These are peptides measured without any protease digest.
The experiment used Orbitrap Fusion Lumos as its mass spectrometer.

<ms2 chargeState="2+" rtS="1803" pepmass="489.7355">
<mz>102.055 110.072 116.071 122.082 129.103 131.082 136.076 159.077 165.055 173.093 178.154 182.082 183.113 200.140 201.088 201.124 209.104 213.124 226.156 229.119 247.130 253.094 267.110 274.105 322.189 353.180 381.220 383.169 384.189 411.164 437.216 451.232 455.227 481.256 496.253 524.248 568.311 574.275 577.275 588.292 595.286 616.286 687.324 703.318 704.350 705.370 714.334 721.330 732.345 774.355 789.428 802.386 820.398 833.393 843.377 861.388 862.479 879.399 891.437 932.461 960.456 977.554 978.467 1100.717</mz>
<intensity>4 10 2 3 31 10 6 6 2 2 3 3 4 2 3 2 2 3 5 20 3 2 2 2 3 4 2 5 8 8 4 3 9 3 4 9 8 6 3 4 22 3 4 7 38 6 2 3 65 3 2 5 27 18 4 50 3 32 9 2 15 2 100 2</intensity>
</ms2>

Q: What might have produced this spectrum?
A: SADHLAHEV - confident

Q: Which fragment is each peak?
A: imm E at 102.06, imm H at 110.07, a2 at 131.08, b2 at 159.08, int AH at 209.10, y2-H2O at 229.12, y2 at 247.13, int DH at 253.09, int HE at 267.11, b3 at 274.11, int HLA at 322.19, a4 at 383.17, y3 at 384.19, b4 at 411.16, y4-H2O at 437.22, int LAHE at 451.23, y4 at 455.23, a5 at 496.25, b5 at 524.25, y5 at 568.31, b6-H2O at 577.28, b6 at 595.29, a7 at 704.35, y6 at 705.37, b7-H2O at 714.33, b7 at 732.35, y7-H2O at 802.39, y7 at 820.40, a8 at 833.39, b8-H2O at 843.38, b8 at 861.39, y8 at 891.44, precursor at 978.47

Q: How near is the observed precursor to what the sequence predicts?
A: The calculated m/z is 489.7356, so the error is -0.2 ppm.

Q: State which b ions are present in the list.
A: b2, b3, b4, b5, b6, b7 and b8.

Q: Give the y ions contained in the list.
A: y2, y3, y4, y5, y6, y7 and y8.

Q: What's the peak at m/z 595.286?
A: The ion b6 accounts for m/z 595.286: the first 6 residues (SADHLA), charge 1+.